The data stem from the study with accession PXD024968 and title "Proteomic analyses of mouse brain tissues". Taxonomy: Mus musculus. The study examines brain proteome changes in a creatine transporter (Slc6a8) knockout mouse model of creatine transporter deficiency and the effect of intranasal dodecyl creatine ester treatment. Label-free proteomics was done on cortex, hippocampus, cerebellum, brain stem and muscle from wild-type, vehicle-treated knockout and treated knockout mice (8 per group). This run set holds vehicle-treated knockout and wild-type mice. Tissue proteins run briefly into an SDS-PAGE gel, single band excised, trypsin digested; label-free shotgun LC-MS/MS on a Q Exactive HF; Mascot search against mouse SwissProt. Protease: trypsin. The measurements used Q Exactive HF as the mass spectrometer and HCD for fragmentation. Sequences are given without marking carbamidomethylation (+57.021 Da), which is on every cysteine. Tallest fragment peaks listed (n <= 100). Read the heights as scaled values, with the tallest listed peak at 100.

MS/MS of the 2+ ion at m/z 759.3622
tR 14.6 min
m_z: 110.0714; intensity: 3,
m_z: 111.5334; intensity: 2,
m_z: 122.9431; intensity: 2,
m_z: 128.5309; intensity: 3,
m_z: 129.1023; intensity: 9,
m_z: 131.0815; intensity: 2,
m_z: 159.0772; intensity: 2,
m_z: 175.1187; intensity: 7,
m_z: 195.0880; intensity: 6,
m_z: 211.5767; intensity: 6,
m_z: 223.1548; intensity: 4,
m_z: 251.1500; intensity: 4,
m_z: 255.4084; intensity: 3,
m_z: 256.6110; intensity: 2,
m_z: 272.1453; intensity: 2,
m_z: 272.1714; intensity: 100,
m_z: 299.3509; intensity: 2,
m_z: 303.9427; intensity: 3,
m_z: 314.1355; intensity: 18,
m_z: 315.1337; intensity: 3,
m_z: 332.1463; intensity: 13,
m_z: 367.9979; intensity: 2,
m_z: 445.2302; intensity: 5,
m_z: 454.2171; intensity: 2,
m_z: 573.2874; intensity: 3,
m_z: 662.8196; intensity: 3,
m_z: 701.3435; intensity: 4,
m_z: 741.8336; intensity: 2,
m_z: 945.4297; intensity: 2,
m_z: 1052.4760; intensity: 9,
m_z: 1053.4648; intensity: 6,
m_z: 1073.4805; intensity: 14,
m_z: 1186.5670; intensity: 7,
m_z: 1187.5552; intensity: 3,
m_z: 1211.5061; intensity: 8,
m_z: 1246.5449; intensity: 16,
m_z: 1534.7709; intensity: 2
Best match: GHHIGAQSVEDDPR
Reliability: 0.90
Formula: C62H96N22O23
Calculated monoisotopic mass: 1516.7019 Da
Explained intensity: 72%
Backbone bonds with an ion: 7 of 13
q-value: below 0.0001
Taxon: Mus musculus
Measured neutral mass: 1516.710 Da
Order not fixed by the main ion series: G1-H2, G5-A6, S8-D12
Identified fragments: 110.0714 -> immonium H, 175.1187 -> y(1), 195.0880 -> b(2), 223.1548 -> internal HI-CO, 251.1500 -> internal HI, 272.1714 -> y(2), 314.1355 -> b(3)-H2O, 332.1463 -> b(3), 445.2302 -> b(4), 573.2874 -> b(6), 701.3435 -> b(7), 945.4297 -> y(8), 1073.4805 -> y(10), 1186.5670 -> y(11), 1246.5449 -> b(12)